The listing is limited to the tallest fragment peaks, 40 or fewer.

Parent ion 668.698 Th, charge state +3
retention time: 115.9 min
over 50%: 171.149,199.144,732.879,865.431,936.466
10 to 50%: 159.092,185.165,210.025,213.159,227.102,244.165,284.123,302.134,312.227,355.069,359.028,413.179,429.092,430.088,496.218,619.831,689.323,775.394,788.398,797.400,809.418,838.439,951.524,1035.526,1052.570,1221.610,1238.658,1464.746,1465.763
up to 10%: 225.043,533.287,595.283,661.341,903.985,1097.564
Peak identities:
244.165: y2
838.439: y7
951.524: y8
1052.570: y9
1238.658: y10
619.831: y10^2+
1464.746: y12
732.879: y12^2+
797.400: y13^2+
199.144: b2
312.227: b3
788.398: y13-18^2+
171.149: a2
185.165: int VL-28
213.159: int VL
227.102: int EP
413.179: int PEW
159.092: imm(W)
Possible sequences:
  VVLVEPEWTITENHLPK	99%
Mods: none; Elemental formula: C93H146N22O27; Calculated mass: 2003.0728 Da; Protein: CHK kinase-like domain-containing protein (CELE_T16G1.6, Q9XUP2); Location: 58-74; Organism: Caenorhabditis elegans; Precursor neutral mass: 2003.072 Da; Stretches of unproven order: P6-E7, T11-L15, P16-K17

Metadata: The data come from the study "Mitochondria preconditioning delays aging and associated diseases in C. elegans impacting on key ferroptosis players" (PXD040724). Biological source: Caenorhabditis elegans. Conditions of this sample: material: whole worms; extract: tryptic digest of worm lysate. The peptides come from proteins digested with trypsin. Instrument: Q Exactive.